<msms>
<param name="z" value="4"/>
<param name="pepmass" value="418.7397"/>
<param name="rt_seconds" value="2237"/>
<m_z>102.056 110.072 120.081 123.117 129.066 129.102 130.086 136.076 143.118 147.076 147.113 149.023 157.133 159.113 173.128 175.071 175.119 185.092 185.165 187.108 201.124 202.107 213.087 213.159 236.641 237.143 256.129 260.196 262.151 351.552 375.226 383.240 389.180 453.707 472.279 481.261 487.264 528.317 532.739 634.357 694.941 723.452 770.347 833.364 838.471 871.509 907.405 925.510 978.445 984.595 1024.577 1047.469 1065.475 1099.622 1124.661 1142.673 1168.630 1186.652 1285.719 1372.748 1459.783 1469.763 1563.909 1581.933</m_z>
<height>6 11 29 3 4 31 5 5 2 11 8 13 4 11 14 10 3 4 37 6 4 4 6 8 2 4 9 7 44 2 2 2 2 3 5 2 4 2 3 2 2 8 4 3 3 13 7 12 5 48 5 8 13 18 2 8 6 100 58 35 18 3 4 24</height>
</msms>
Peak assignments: {"175.119": "y1+", "262.151": "y2+", "871.509": "y7+", "984.595": "y8+", "1099.622": "y9+", "1186.652": "y10+", "1285.719": "y11+", "1372.748": "y12+", "1459.783": "y13+", "487.264": "y13+++", "213.159": "b2+", "634.357": "y11-H2O++", "185.165": "a2+", "147.076": "internal SS-CO", "159.113": "internal VS-CO", "175.071": "internal SS", "187.108": "internal VS"}
Best match: LVSSVSDLPKRLDSR 99%
Modifications: none
Formula: C71H126N22O24
Calculated monoisotopic mass: 1670.9315 Da
Precursor error: -1.1 ppm
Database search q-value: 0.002
Organism: Mus musculus
Neutral mass: 1670.930 Da
Order not shown by the fragments: L1-V2, P9-D13

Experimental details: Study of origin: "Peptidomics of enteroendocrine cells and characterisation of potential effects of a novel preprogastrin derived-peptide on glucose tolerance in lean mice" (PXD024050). Sample source (organism): Mus musculus. The workflow contained no protease digestion step. Recorded on Q Exactive.